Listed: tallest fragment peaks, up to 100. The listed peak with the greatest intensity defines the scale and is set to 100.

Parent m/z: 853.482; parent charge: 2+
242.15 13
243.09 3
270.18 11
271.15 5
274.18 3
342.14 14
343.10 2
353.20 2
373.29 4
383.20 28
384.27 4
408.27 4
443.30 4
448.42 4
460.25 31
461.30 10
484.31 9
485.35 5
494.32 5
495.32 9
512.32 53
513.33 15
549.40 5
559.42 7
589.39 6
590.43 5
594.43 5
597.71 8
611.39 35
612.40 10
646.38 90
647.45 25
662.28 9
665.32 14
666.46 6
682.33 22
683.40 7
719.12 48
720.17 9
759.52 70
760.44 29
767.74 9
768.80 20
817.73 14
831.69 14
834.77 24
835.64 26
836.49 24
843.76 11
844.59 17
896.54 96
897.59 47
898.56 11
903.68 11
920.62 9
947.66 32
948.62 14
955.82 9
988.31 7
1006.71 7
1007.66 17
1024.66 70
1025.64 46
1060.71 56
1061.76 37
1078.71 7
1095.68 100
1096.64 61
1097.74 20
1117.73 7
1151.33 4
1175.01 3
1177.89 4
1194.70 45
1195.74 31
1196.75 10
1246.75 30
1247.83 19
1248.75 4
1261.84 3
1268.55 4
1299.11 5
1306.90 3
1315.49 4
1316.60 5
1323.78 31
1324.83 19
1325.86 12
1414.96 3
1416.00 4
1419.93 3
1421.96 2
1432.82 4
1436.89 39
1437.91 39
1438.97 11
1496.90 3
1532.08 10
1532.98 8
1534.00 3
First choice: [+57.0215]-LVLEVAQHLGESVVR
Assignment confidence: favoured
Labelled peaks: 274.18 = y2, 373.29 = y3, 460.25 = y4, 589.39 = y5, 646.38 = y6, 759.52 = y7, 896.54 = y8, 1024.66 = y9, 1095.68 = y10, 1194.70 = y11, 1323.78 = y12, 1436.89 = y13, 719.12 = y13++, 768.80 = y14++, 270.18 = b2, 383.20 = b3, 512.32 = b4, 611.39 = b5, 947.66 = b8, 1060.71 = b9, 1117.73 = b10, 559.42 = b10++, 1246.75 = b11, 1432.82 = b13, 443.30 = y4-NH3, 1006.71 = y9-H2O, 1007.66 = y9-NH3, 1078.71 = y10-NH3, 494.32 = b4-H2O, 495.32 = b4-NH3, 594.43 = b5-NH3, 1414.96 = b13-H2O, 242.15 = a2, 484.31 = a4, 844.59 = precursor-H2O++, 384.27 = b3 isotope, 461.30 = y4 isotope, 513.33 = b4 isotope, 612.40 = b5 isotope, 647.45 = y6 isotope, 760.44 = y7 isotope, 897.59 = y8 isotope, 948.62 = b8 isotope, 1025.64 = y9 isotope, 1061.76 = b9 isotope, 1096.64 = y10 isotope, 1195.74 = y11 isotope, 1247.83 = b11 isotope, 1324.83 = y12 isotope, 1437.91 = y13 isotope

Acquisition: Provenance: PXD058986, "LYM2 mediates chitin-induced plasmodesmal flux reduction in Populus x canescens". In terms of species, the sample is from Populus tremula x Populus alba. Experimental condition: strain: INRA 717-1B4; material: leaf; extract: chitin bead affinity pull-down, SDS-PAGE gel slice in-gel tryptic digest. Enzymatic digestion was performed using trypsin. MS used: LTQ Orbitrap Velos. Fragments were measured at unit resolution, so match them within 0.5 m/z.